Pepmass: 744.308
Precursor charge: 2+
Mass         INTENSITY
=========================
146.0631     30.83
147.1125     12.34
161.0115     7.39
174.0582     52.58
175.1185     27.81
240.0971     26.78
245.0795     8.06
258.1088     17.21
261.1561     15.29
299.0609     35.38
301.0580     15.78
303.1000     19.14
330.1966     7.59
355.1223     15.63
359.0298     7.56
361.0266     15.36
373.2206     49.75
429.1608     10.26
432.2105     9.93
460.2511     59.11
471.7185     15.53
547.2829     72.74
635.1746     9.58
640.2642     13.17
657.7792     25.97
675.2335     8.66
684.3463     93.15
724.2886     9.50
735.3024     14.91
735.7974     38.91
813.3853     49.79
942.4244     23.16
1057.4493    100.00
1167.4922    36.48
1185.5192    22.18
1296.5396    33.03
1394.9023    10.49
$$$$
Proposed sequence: [Acetyl]-MEQDEEHSSPTR (confidence 0.99)
PTMs: acetylation on the N-terminus; Elemental formula: C58H90N18O26S; Explained intensity: 80%; Bonds covered: 10 of 11; Neutral mass: 1486.601 Da; Residues the ladder does not order: P10-T11
Fragment annotation: 175.1185 y1 +R, 373.2206 y3 +PT, 460.2511 y4 +S, 547.2829 y5 +S, 684.3463 y6 +H, 813.3853 y7 +E, 942.4244 y8 +E, 471.7185 y8++, 1057.4493 y9 +D, 1185.5192 y10 +Q, 657.7792 y11++ +E, 174.0582 b1 +[Acetyl]-M, 303.1000 b2 +E, 675.2335 b5 +QDE, 1167.4922 y10-H2O, 1296.5396 y11-H2O, 146.0631 a1, 735.3024 precursor-H2O++, 735.7974 precursor-NH3++, 240.0971 internal-EQ-H2O, 258.1088 internal-EQ

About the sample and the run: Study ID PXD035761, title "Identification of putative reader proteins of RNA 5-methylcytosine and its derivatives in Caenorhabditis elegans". Taxonomy: Caenorhabditis elegans. Sample conditions: material: whole worm lysate, RNA bait pulldown; time: gravid adult; medium: NGM plates with E. coli HB101. Digest: trypsin. The instrument was Q Exactive. The peak lists were processed by MaxQuant, which moves fragments of known charge to their 1+ m/z.